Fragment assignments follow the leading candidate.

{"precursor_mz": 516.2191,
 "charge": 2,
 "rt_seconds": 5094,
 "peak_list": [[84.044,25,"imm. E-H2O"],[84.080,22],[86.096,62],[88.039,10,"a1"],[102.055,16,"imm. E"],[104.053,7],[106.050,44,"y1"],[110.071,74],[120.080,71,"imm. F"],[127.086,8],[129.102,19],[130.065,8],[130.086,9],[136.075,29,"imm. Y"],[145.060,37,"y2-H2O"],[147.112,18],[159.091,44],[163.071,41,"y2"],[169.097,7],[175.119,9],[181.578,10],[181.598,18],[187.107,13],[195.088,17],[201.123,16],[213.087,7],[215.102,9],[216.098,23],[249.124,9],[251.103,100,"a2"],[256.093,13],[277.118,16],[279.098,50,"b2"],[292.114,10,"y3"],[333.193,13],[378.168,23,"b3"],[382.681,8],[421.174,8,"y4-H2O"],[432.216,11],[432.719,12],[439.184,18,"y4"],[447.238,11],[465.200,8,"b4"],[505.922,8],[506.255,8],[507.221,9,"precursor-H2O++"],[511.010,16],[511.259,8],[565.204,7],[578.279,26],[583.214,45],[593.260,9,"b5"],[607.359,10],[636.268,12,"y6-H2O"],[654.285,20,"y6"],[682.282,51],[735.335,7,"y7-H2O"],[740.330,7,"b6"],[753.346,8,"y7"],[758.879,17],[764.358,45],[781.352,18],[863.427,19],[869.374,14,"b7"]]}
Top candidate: DYVSQFEGS, probability 0.99
Mass error: -0.7 ppm | Share of listed intensity explained: 43% | Bond coverage: 7 of 8 | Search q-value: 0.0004 | Peptide ends: one end was not made by the enzyme

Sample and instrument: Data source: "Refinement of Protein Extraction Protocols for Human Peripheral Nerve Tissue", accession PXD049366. The material is from Homo sapiens. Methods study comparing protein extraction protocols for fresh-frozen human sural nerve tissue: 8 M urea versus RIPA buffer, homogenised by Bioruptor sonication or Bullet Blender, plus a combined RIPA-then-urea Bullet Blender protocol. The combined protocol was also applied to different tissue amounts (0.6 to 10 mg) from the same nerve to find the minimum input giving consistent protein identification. Sample details: material: sural nerve tissue, fresh frozen; extract: RIPA buffer then 8 M urea, Bullet Blender; dose: 10000 µg tissue. Protein digestion was performed with trypsin. Tandem mass spectra were obtained on Orbitrap Eclipse by means of HCD fragmentation.